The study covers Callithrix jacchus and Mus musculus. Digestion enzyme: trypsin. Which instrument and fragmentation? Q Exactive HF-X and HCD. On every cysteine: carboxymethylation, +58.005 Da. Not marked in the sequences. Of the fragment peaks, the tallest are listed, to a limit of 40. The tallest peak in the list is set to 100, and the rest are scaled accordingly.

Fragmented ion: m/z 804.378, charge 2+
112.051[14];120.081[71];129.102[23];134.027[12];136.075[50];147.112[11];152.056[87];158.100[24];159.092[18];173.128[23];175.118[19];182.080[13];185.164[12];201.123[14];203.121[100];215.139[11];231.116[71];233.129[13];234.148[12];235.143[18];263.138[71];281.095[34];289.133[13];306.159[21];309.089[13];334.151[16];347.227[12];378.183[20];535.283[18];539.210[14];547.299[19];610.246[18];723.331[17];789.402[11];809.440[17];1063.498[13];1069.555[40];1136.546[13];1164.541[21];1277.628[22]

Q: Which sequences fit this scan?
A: MVFCPYYDAILSK
Match probability: 99%

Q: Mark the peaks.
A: 203.121 -> a2; 120.081 -> F immonium; 231.116 -> b2; 136.075 -> Y immonium; 1069.555 -> y9; 281.095 -> FC-CO internal; 173.128 -> LS-CO internal; 129.102 -> y1-H2O; 378.183 -> b3; 535.283 -> y9++; 610.246 -> PYYDA internal; 809.440 -> y7; 723.331 -> PYYDAI internal; 539.210 -> b4; 201.123 -> LS internal; 309.089 -> FC internal; 347.227 -> y3; 234.148 -> y2; 147.112 -> y1

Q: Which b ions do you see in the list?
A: b2, b3 and b4.